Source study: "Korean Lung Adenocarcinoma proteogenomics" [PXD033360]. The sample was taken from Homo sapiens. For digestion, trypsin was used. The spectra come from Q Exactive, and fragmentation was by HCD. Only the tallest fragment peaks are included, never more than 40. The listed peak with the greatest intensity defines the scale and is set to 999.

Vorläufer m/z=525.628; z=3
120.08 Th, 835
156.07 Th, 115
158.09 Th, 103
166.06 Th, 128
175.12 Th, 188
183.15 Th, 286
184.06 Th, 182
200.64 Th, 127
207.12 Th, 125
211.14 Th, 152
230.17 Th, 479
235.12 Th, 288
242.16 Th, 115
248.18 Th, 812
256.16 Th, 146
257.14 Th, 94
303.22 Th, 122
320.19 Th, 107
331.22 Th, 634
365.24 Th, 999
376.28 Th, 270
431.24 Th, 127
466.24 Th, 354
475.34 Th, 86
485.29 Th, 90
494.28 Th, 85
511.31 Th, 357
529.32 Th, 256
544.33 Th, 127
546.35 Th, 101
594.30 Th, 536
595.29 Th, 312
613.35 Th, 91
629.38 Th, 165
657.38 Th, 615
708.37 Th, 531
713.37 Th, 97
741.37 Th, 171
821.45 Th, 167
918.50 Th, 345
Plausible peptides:
- [TMT6plex]-TPTQPLLESGFR, firm, 99%
Intensity explained: 54% | Protein: Tensin-1 (TNS1, Q9HBL0) | Protein positions: 1209-1220 | Taxon: Homo sapiens | Precursor neutral mass: 1573.862 Da
Fragment ions: [(120.08, "imm. F"), (331.22, "b1"), (657.38, "b4"), (708.37, "y6"), (230.17, "cleaved tag"), (511.31, "b3-H2O"), (466.24, "y4"), (918.50, "y8"), (595.29, "y5"), (183.15, "PL-CO internal"), (529.32, "b3"), (175.12, "y1"), (821.45, "y7"), (629.38, "a4"), (211.14, "PL internal"), (303.22, "a1"), (158.09, "y1-NH3")]